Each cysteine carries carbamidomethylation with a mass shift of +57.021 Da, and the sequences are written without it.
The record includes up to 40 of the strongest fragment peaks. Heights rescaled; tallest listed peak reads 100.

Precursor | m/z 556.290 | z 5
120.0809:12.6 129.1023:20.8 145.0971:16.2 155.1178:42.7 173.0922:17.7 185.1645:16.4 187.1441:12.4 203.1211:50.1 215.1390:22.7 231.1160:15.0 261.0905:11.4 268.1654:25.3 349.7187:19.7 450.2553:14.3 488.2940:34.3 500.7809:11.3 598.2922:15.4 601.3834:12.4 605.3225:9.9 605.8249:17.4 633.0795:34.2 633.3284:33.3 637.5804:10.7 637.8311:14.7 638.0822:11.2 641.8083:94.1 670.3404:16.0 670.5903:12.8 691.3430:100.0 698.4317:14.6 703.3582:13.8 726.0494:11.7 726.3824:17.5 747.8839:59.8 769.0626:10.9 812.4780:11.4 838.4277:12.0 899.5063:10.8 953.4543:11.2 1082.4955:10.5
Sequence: VMELESKLNEAKEEFTSGGPLGQKR
Conf.: 0.90
Other possibilities: none
Formula: C119H197N33O41S | Calculated mass: 2776.4065 Da | Species: Homo sapiens
Ions assigned: 120.0809 -> Imm-F, 203.1211 -> a2, 231.1160 -> b2, 268.1654 -> internal GPL, 349.7187 -> y6++, 450.2553 -> y9++, 488.2940 -> y4, 500.7809 -> y10++, 601.3834 -> y5, 698.4317 -> y6, 703.3582 -> y13++, 726.0494 -> y20+++, 726.3824 -> y20+++ M+1, 769.0626 -> y21+++, 812.4780 -> y8, 899.5063 -> y9

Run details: In terms of species, the sample is from Homo sapiens. Enzyme used for proteolysis: trypsin. The spectra were recorded with HCD fragmentation.